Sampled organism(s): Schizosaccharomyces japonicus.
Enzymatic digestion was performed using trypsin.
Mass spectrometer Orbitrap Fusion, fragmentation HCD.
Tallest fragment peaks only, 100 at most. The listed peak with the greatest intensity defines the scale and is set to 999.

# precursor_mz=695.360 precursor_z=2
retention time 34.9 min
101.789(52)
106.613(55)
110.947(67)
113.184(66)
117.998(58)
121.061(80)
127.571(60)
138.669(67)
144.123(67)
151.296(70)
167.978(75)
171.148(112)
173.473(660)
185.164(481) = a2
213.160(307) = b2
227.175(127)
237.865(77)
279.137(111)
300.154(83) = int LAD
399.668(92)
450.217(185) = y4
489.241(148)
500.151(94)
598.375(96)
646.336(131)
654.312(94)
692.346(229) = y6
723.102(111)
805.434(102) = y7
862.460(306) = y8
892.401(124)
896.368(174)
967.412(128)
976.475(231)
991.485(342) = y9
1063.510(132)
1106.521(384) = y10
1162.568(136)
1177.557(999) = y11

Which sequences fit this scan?
1. VLADEGIEITSDK - 99%